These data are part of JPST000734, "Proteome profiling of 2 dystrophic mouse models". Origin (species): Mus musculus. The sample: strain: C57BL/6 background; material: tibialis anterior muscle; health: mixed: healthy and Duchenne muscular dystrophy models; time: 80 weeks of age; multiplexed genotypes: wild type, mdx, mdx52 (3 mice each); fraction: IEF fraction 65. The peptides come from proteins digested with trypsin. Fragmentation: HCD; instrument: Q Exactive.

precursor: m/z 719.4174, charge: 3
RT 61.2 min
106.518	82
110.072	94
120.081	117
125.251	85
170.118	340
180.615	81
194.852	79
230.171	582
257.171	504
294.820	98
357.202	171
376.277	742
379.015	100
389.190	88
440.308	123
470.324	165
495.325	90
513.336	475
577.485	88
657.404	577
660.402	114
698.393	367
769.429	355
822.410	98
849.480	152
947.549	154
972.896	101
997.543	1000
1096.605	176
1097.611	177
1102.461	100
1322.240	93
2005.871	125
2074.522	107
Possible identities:
1) (+229.16)-PLEEALDVIVSTFHK(+229.16) - secure, 99%
Modifications: a TMT 6/10/11-plex tag on the N-terminus and a TMT 6/10/11-plex tag on K15 | Chemical formula: C94[13C]8H164N20[15N]2O28 | Calculated monoisotopic mass: 2155.2295 Da | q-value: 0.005 | From protein: Protein S100-A4 (S100a4, P07091) | Taxon: Mus musculus | Neutral mass: 2155.230 Da | Residues whose order the peaks leave open: P1-L2, L6-D7, V10-T12
Assigned peaks: 376.277 [y1 +K(+229.16)], 513.336 [y2 +H], 257.171 [y2^2+], 660.402 [y3 +F], 947.549 [y6 +VST], 440.308 [b2 +(+229.16)-PL], 698.393 [b4 +EE], 769.429 [b5 +A], 997.543 [b7 +LD], 1096.605 [b8 +V], 495.325 [y2-H2O], 110.072 [imm(H)], 120.081 [imm(F)], 230.171 [intact tag], 1097.611 [b8 isotope]